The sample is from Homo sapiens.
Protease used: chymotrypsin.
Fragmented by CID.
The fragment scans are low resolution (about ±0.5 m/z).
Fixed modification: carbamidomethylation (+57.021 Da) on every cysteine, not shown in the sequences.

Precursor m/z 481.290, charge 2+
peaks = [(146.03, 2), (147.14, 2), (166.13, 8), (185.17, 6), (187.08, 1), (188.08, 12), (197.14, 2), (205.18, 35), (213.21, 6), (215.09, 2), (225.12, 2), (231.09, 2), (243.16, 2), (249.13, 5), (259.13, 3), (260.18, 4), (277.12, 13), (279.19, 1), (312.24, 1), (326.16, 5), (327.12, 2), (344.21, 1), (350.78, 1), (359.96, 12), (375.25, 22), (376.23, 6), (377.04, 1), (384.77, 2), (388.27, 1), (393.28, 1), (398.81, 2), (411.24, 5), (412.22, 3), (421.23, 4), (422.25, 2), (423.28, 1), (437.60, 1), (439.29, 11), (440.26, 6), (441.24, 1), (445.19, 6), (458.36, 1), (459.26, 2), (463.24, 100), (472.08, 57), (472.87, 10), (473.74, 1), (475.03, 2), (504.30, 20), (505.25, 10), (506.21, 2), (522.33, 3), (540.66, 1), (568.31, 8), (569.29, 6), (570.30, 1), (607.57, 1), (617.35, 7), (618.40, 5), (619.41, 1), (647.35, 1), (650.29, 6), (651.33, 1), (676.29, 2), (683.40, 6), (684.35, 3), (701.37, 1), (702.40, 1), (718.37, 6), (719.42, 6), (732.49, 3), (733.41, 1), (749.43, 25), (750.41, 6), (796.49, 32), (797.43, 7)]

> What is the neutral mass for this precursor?
By the relation M = (m/z − 1.00728) × 2, M is 960.565 Da.

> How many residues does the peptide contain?
8 residues.

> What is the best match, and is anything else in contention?
VIVQDKIF
Reliability: 98%
Other contenders: none found

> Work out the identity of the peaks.
166.13 -> y1, 185.17 -> a2, 213.21 -> b2, 375.25 -> y6^2, 440.26 -> b4, 441.24 -> b4 isotope, 472.08 -> p-H2O^2, 504.30 -> y4-H2O, 522.33 -> y4, 650.29 -> y5, 651.33 -> y5 isotope, 683.40 -> b6, 684.35 -> b6 isotope, 732.49 -> y6-NH3, 733.41 -> y6-NH3 isotope, 749.43 -> y6, 750.41 -> y6 isotope, 796.49 -> b7, 797.43 -> b7 isotope

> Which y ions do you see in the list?
y1, y4, y5 and y6.

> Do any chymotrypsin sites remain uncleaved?
Zero missed sites.

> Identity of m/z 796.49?
m/z 796.49, ion b7, the first 7 residues (VIVQDKI), charge 1+.

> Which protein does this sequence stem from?
Low-density lipoprotein receptor-related protein 2 (LRP2, P98164), residues 1591 to 1598.